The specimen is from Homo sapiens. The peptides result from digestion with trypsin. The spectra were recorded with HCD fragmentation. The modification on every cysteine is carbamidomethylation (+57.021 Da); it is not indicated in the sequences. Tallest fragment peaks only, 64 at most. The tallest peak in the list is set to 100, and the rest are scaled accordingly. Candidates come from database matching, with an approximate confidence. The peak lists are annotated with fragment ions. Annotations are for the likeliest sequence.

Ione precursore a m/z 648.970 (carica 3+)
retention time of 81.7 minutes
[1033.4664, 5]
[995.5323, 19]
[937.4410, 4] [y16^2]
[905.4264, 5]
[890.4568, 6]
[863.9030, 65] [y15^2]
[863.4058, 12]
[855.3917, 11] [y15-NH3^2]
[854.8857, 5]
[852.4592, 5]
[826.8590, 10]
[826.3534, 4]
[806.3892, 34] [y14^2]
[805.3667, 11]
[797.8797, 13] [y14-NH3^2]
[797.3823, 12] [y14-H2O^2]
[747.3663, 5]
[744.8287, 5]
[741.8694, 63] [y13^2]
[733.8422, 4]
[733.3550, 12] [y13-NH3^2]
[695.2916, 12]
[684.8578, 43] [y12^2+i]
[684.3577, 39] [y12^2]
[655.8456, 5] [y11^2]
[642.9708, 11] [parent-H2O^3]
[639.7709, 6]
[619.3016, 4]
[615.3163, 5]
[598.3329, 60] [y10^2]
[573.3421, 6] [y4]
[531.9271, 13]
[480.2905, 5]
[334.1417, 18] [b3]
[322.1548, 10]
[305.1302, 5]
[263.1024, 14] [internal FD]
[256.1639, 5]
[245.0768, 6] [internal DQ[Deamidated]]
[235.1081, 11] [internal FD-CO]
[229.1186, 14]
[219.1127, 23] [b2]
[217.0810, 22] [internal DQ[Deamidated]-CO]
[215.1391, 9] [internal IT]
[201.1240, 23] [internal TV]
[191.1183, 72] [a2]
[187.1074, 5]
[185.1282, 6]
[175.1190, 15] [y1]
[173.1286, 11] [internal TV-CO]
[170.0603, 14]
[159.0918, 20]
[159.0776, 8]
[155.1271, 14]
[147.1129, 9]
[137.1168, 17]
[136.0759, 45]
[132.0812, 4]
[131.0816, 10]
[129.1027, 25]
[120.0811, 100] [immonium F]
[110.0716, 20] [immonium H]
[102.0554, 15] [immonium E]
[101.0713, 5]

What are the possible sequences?
AFDQ[Deamidated]DGDGHITVDELRR - high

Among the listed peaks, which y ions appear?
y1, y4, y10, y11, y12, y13, y14, y15 and y16.

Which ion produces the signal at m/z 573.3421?
m/z 573.3421 is identified as y4, representing the last 4 residues (ELRR), charge 1+.

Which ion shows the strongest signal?
m/z 120.0811: immonium F, the immonium ion of phenylalanine.

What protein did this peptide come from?
Calmodulin-like protein 5 (CALML5, Q9NZT1), residues 89 to 105.